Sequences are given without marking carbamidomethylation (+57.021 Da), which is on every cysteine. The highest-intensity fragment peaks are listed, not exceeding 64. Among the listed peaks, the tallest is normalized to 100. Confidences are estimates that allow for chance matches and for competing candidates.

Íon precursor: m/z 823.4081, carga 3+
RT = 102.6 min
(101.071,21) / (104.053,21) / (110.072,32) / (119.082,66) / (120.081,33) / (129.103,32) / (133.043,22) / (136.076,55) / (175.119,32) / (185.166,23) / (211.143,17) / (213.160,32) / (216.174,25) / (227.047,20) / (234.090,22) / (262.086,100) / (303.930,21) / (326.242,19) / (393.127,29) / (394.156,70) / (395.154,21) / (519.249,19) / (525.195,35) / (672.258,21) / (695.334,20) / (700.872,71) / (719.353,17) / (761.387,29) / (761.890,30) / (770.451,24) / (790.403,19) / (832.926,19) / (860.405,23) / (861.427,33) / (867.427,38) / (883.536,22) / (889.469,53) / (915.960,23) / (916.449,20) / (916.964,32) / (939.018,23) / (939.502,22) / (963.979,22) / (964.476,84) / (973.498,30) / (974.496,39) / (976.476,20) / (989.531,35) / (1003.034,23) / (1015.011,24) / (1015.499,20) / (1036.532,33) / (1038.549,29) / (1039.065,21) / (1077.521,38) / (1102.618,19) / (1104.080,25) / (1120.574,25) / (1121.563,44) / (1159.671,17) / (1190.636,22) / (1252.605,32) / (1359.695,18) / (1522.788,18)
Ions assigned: 989.531 is y8, 1102.618 is y9, 1359.695 is y11, 1522.788 is y12, 761.890 is y12^2, 832.926 is y14^2, 889.469 is y15^2, 939.018 is y16^2, 1003.034 is y17^2, 1038.549 is y18^2, 1104.080 is y19^2, 262.086 is b2, 393.127 is b3, 129.103 is y1-H2O, 234.090 is a2, 101.071 is Q immonium, 104.053 is M immonium, 133.043 is C(cam) immonium, 136.076 is Y immonium
Rank 1: TCMAQVIAAYEQLTEENQIKK
Confidence: 99%
Other contenders: -
PTMs: only the fixed ones
Formula: C105H174N28O36S2
Calculated mass: 2467.2087 Da
Mass error: -2.5 ppm
Matched intensity: 31%
Cleavages seen: 10 of 20
Neutral mass: 2467.202 Da
Order not fixed by the main ion series: T1-C2, E11-Q12, T14-K21

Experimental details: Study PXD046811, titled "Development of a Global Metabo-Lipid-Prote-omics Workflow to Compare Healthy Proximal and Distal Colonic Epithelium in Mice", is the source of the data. Sample from Mus musculus. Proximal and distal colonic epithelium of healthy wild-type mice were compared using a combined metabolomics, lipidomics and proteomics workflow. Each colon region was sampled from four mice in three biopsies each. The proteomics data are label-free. Recorded for this sample: genotype: wild type; health: healthy. Digestion protease: trypsin. Instrument = Q Exactive HF-X; fragmentation = HCD.